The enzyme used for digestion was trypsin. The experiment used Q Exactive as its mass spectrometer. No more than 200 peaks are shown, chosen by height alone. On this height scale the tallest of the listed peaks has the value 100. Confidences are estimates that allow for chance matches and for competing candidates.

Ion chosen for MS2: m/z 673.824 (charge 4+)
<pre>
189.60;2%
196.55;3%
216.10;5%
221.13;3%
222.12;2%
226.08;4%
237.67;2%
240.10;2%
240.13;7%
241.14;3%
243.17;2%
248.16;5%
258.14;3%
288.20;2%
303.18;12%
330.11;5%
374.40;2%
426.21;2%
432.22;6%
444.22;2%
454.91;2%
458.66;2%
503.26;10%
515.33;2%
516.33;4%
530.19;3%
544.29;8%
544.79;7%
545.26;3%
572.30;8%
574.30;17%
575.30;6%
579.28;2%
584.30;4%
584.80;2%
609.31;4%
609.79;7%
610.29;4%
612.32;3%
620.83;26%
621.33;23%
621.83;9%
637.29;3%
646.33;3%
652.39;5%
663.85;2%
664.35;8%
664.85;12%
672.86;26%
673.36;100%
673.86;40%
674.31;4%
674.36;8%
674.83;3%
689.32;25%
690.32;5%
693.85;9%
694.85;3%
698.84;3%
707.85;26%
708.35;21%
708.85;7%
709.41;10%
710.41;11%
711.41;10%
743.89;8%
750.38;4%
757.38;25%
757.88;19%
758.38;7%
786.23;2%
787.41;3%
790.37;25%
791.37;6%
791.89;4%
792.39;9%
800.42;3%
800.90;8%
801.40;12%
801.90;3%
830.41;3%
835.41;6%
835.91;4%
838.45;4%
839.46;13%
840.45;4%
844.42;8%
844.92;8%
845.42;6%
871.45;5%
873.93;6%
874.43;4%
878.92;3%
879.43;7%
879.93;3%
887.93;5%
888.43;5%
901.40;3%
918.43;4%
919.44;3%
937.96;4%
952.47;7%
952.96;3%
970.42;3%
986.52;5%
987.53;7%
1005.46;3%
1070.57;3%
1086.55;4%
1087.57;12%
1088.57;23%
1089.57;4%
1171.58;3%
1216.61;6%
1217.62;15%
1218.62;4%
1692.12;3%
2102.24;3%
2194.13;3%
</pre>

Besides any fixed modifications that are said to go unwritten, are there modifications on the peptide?
Modifications to report: none.

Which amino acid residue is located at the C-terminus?
R = arginine.

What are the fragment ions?
y2 at 303.18, y3 at 432.22, y4 at 503.26, y5 at 574.30, y6 at 689.32, y7 at 790.37, y8 at 918.43, y9 at 1005.46, b4 at 444.22, b5 at 545.26, b11^2 at 609.79, b13^2 at 707.85, b14^2 at 757.38, b15^2 at 800.90, b16^2 at 844.42, b17^2 at 887.93, y8-NH3 at 901.40, b4-H2O at 426.21, b13-H2O^2 at 698.84, b15-H2O^2 at 791.89, b15-NH3^2 at 792.39, b16-H2O^2 at 835.41, b17-H2O^2 at 878.92, y5 M+1 at 575.30, b11^2 M+1 at 610.29, y6 M+1 at 690.32, b13^2 M+1 at 708.35, b13^2 M+2 at 708.85, b14^2 M+1 at 757.88, b14^2 M+2 at 758.38, y7 M+1 at 791.37, b15^2 M+1 at 801.40, b15^2 M+2 at 801.90, b16-H2O^2 M+1 at 835.91, b16^2 M+1 at 844.92, b16^2 M+2 at 845.42, b17-H2O^2 M+1 at 879.43, b17-H2O^2 M+2 at 879.93, b17^2 M+1 at 888.43, y8 M+1 at 919.44

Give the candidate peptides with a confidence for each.
RGETTEETSRAPVVSSSQTDAAEQR [0.99]

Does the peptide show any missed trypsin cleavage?
Cleavage did not occur after R1 and R10; the total is 2.

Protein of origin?
Organic cation transporter-like protein 2 (slc22a18, A0A671VMA1), residues 4 to 28.

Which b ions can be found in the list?
b4, b5, b11, b13, b14, b15, b16 and b17.

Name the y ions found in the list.
y2, y3, y4, y5, y6, y7, y8 and y9.